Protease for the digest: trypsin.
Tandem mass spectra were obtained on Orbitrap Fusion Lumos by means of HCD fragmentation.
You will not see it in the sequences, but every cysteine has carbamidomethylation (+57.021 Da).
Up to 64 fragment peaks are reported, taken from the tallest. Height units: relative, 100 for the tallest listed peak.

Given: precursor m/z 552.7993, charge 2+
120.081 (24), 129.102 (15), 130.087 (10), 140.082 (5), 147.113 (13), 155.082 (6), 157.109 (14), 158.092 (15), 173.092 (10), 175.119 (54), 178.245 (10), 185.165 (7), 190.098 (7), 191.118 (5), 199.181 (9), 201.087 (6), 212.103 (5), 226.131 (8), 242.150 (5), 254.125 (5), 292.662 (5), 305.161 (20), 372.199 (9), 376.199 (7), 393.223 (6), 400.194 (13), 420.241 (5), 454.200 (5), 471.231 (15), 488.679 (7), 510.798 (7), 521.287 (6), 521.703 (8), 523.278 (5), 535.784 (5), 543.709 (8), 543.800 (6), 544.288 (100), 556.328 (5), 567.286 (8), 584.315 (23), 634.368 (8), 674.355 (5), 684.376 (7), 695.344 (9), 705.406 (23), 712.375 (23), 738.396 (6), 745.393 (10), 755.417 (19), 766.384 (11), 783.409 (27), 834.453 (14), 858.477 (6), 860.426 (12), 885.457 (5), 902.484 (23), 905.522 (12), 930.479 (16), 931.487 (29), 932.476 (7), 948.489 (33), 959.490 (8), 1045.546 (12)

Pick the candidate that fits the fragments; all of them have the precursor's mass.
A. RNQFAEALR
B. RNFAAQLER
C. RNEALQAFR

C, that is, RNEALQAFR. Matched b and y ions by option: 4 for A, 4 for B and 14 for C.

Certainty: firm, 99%
Assigned peaks:
mz,ion
175.119,y1
393.223,y3
521.287,y4
634.368,y5
705.406,y6
834.453,y7
948.489,y8
400.194,b3
471.231,b4
584.315,b5
292.662,b5^2
712.375,b6
783.409,b7
930.479,b8
157.109,y1-H2O
158.092,y1-NH3
305.161,y2-NH3
376.199,y3-NH3
254.125,b2-NH3
454.200,b4-NH3
567.286,b5-NH3
695.344,b6-NH3
766.384,b7-NH3
372.199,a3
684.376,a6
755.417,a7
902.484,a8
543.800,prec-H2O^2
544.288,prec-NH3^2
173.092,int. EA-CO
201.087,int. EA
242.150,int. LQ
120.081,imm. F